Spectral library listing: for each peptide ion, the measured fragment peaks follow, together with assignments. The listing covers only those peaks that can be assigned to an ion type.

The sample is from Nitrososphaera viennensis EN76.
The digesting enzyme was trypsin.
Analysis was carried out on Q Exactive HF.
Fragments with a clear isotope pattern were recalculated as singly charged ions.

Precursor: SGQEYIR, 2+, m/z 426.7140
60.045(50) <a1+>
84.045(17) <immonium E-H2O>
86.097(41) <immonium L/I>
101.071(59) <immonium Q>
102.055(2) <immonium E>
117.066(34) <a2+>
136.076(15) <immonium Y>
145.061(54) <b2+>
158.092(5) <y1-NH3+>
175.119(56) <y1+>
186.087(16) <int GQ>
245.124(2) <a3+>
258.109(4) <int QE>
271.177(7) <y2-NH3+>
273.119(10) <b3+>
288.203(26) <y2+>
293.113(4) <int EY>
315.130(2) <int GQE>
402.160(4) <b4+>
417.707(2) <prec-H2O++>
434.241(2) <y3-NH3+>
451.266(68) <y3+>
562.298(12) <y4-H2O+>
580.309(100) <y4+>
690.357(51) <y5-H2O+>
691.341(29) <y5-NH3+>
708.367(27) <y5+>
748.363(19) <y6-NH3+>
765.388(16) <y6+>
How sure: 0.99

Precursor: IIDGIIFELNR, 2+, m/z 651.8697
112.087(2) <immonium R-NH3>
175.119(7) <y1+>
199.181(58) <a2+>
227.176(17) <b2+>
272.136(2) <y2-NH3+>
286.140(16) <int IDG>
342.203(5) <b3+>
371.229(8) <a4+>
399.224(21) <b4+>
402.245(6) <y3+>
531.288(8) <y4+>
678.356(36) <y5+>
791.440(60) <y6+>
904.525(4) <y7+>
961.546(31) <y8+>
1059.545(3) <y9-NH3+>
1076.573(100) <y9+>
1189.657(10) <y10+>
How sure: 0.90